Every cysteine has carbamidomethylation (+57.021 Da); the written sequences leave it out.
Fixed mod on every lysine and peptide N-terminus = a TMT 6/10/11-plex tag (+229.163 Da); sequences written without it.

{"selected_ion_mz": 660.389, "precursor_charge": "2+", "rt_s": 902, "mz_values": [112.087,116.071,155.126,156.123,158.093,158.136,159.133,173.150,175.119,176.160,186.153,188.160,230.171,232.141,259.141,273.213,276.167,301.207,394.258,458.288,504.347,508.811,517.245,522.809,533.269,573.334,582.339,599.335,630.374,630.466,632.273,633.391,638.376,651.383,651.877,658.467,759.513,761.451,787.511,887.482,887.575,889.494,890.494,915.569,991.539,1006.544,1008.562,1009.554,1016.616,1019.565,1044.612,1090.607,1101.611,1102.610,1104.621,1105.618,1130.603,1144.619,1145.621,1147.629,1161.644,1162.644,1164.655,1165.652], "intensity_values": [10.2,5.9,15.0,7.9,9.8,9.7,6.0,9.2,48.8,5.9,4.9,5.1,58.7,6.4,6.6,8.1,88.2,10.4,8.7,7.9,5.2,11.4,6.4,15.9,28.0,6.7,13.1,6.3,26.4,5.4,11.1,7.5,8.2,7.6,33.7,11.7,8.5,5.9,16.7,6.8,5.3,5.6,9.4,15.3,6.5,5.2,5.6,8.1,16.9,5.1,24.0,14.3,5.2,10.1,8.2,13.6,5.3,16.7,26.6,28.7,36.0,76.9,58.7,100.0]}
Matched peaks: 175.12 y1 +R; 276.17 y2 +T; 533.27 y4 +QE; 1019.57 y6 +KE; 301.21 b1 +A; 658.47 b2 +K; 787.51 b3 +E; 915.57 b4 +Q; 458.29 b4++; 1044.61 b5 +E; 522.81 b5++; 573.33 b6++ +T; 158.09 y1-NH3; 259.14 y2-NH3; 273.21 a1; 630.47 a2; 759.51 a3; 887.58 a4; 1016.62 a5; 651.38 parent-H2O++; 651.88 parent-NH3++; 112.09 Imm-R-NH3; 230.17 intact tag
Peptide call: AKEQETR
Probability: 0.98
Next best: none close
Mods: only the fixed ones | Chemical formula: C50[13C]8H100N14[15N]2O18 | Theoretical neutral mass: 1318.7611 Da | Matched intensity: 42% | Bonds covered: 6 of 6 | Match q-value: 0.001 | Taxon: Mus musculus | Observed mass: 1318.763 Da

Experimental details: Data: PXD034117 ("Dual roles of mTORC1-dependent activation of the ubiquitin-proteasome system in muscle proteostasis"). The sample originates from Mus musculus. Experimental condition: material: skeletal muscle. Digestion protease: trypsin. The spectra were recorded on Q Exactive HF.